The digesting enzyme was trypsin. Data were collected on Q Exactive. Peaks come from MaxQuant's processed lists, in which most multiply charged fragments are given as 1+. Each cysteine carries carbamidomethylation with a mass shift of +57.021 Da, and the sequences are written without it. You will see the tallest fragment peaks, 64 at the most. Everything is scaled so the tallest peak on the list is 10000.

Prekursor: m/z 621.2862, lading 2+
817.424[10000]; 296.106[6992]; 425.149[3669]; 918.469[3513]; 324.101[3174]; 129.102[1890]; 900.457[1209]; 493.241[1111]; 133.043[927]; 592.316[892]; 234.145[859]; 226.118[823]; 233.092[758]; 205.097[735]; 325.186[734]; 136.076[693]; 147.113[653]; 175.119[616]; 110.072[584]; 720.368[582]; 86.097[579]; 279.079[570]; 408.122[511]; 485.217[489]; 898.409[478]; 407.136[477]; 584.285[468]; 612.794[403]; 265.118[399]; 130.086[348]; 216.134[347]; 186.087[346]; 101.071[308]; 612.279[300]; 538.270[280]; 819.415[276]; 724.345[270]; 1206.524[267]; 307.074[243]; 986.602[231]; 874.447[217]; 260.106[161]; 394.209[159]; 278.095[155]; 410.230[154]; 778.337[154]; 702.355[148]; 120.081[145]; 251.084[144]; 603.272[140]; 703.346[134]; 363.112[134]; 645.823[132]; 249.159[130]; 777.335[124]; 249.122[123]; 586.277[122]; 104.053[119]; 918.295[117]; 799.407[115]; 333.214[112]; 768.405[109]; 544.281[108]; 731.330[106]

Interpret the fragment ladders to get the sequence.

For precursor m/z 621.2862 and charge 2+: neutral mass 1240.558 Da.

Stepping through the y ions from the C-terminus, beginning from water plus a proton (19.018):
y1 147.113: +128.095 = K
y2 234.145: +87.032 = S
y3 333.214: +99.069 = V
y4 493.241: +160.027 = C(+57.02)
y5 592.316: +99.075 = V
y6 720.368: +128.052 = Q
y7 817.424: +97.056 = P
y8 918.469: +101.045 = T
Last y -> MH+ (whole peptide): 323.10 = a gap that could be C(+57.02) + Y

b series, N-terminal residue first, counted from a proton (1.007):
b2 324.101: +323.094 = a gap that could be C(+57.02) + Y
b3 425.149: +101.048 = T

Result: {323.094}TPQVCVSK, incomplete where a mass is shown.

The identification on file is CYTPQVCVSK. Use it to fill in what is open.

323.094 Da is C[Carbamidomethyl]Y, whose residues add up to 323.094.
The peptide's calculated mass is 1240.558 Da.

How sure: 0.99
What each peak is:
y1 147.113
y2 234.145
y3 333.214
y4 493.241
y5 592.316
y6 720.368
y7 817.424
y8 918.469
b2 324.101
b3 425.149
y1-H2O 129.102
y1-NH3 130.086
y2-H2O 216.134
y6-H2O 702.355
y6-NH3 703.346
y7-H2O 799.407
y8-H2O 900.457
b3-H2O 407.136
a1 133.043
a2 296.106
precursor-H2O(2+) 612.279
int. PQ 226.118
int. VC 260.106
int. YT 265.118
int. PQV 325.186
int. PQVC 485.217
int. PQVCV 584.285
imm. Q 101.071
imm. Y 136.076